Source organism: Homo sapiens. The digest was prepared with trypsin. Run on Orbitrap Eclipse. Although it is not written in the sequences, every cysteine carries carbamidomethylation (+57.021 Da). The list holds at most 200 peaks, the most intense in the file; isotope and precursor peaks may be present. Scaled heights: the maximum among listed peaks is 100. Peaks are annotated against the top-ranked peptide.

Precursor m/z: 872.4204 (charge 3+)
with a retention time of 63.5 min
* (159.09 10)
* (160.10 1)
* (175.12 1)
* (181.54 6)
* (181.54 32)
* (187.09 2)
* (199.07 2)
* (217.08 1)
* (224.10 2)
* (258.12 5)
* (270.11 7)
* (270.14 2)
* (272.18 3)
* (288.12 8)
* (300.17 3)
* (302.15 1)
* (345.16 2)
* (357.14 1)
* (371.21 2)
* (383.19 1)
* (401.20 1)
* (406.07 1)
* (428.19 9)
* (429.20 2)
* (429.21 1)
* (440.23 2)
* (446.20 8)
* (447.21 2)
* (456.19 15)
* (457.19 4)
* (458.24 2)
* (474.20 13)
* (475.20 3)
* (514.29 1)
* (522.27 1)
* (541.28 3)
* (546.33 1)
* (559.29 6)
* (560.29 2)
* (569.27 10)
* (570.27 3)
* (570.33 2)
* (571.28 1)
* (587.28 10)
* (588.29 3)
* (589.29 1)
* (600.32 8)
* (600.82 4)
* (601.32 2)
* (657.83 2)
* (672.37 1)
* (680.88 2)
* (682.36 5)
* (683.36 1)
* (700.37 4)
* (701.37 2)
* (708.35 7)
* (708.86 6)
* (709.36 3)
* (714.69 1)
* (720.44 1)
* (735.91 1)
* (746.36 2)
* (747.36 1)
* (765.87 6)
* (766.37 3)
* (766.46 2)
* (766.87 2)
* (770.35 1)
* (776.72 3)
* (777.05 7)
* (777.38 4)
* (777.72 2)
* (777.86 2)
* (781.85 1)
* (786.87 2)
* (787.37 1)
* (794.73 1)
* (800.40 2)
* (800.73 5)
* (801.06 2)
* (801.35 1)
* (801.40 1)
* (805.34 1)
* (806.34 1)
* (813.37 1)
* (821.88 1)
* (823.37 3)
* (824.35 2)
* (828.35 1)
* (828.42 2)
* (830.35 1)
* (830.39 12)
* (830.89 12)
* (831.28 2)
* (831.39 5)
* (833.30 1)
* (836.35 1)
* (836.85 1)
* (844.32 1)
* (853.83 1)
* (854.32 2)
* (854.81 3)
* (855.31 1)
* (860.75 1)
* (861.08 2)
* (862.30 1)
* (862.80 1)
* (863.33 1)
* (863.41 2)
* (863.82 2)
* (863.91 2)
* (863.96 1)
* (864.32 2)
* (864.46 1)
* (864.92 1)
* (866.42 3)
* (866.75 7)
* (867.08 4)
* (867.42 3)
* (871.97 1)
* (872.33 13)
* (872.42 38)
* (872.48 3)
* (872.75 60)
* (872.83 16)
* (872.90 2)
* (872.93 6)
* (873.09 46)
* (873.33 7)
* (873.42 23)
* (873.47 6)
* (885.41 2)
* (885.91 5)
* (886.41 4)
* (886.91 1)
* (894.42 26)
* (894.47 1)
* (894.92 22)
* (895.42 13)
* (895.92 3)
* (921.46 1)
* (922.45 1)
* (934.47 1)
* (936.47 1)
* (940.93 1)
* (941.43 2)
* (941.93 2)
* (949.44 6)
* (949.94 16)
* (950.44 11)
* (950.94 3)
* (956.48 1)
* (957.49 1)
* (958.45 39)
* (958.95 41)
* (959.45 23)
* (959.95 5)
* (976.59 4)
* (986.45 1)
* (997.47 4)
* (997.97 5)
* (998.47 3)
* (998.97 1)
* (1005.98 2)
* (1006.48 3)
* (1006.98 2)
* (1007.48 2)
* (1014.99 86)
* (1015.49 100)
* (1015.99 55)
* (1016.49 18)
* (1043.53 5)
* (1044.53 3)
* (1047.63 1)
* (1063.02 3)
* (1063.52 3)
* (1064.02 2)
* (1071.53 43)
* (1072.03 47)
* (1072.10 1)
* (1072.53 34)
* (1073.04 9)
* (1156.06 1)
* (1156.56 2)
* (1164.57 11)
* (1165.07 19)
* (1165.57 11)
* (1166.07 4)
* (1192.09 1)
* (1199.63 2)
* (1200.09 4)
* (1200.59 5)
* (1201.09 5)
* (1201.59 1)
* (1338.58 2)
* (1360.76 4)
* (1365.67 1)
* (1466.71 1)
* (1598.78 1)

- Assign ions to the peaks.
  y2 302.15
y6 746.36
y9 1043.53
y9 2+ 522.27
y10 1199.63
y10 2+ 600.32
y11 2+ 657.83
y12 2+ 708.35
y13 2+ 765.87
y14 2+ 830.39
y15 2+ 894.42
y16 2+ 958.45
y17 2+ 1014.99
y18 2+ 1071.53
y19 2+ 1164.57
y19 3+ 776.72
y20 2+ 1200.09
y20 3+ 800.40
b2 217.08
b3 288.12
b4 474.20
b5 587.28
b6 700.37
b7 828.42
b8 956.48
b13 2+ 786.87
y1-H2O 187.09
y14-NH3 2+ 821.88
y15-H2O 2+ 885.41
y15-NH3 2+ 885.91
y16-H2O 2+ 949.44
y16-NH3 2+ 949.94
y17-H2O 2+ 1005.98
y17-NH3 2+ 1006.48
y18-NH3 2+ 1063.02
y19-NH3 2+ 1156.06
b2-H2O 199.07
b3-H2O 270.11
b4-H2O 456.19
b5-H2O 569.27
b6-H2O 682.36
b13-H2O 2+ 777.86
a4 446.20
a5 559.29
a6 672.37
precursor-H2O 3+ 866.42
precursor-NH3 3+ 866.75
precursor 3+ 872.42
internal-AW 258.12
internal-WI-CO 272.18
internal-WI 300.17
internal-SAW 345.16
internal-AWI 371.21
internal-SAWI 458.24
immonium W 159.09
immonium W iso1 160.10
a4 iso1 447.21
b4-H2O iso1 457.19
b4 iso1 475.20
a5 iso1 560.29
b5-H2O iso1 570.27
b5-H2O iso2 571.28
b5 iso1 588.29
b5 iso2 589.29
y10 2+ iso1 600.82
y10 2+ iso2 601.32
b6-H2O iso1 683.36
b6 iso1 701.37
y12 2+ iso1 708.86
y12 2+ iso2 709.36
y6 iso1 747.36
y13 2+ iso1 766.37
y13 2+ iso2 766.87
y19 3+ iso1 777.05
y19 3+ iso2 777.38
y19 3+ iso3 777.72
b13 2+ iso1 787.37
y14 2+ iso1 830.89
y14 2+ iso2 831.39
precursor-NH3 3+ iso1 867.08
precursor-NH3 3+ iso2 867.42
precursor 3+ iso1 872.75
y15-NH3 2+ iso1 886.41
y15-NH3 2+ iso2 886.91
y15 2+ iso1 894.92
y15 2+ iso2 895.42
y15 2+ iso3 895.92
y16-NH3 2+ iso1 950.44
y16-NH3 2+ iso2 950.94
b8 iso1 957.49
y16 2+ iso1 958.95
y16 2+ iso2 959.45
y16 2+ iso3 959.95
y17-NH3 2+ iso1 1006.98
y17-NH3 2+ iso2 1007.48
y17 2+ iso1 1015.49
y17 2+ iso2 1015.99
y17 2+ iso3 1016.49
y9 iso1 1044.53
y18-NH3 2+ iso1 1063.52
y18-NH3 2+ iso2 1064.02
y18 2+ iso1 1072.03
y18 2+ iso2 1072.53
y18 2+ iso3 1073.04
y19-NH3 2+ iso1 1156.56
y19 2+ iso1 1165.07
y19 2+ iso2 1165.57
y19 2+ iso3 1166.07
y20 2+ iso1 1200.59
y20 2+ iso2 1201.09
y20 2+ iso3 1201.59

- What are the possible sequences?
  ESAWILQQEDTDRPSISSNRPW, probability 0.99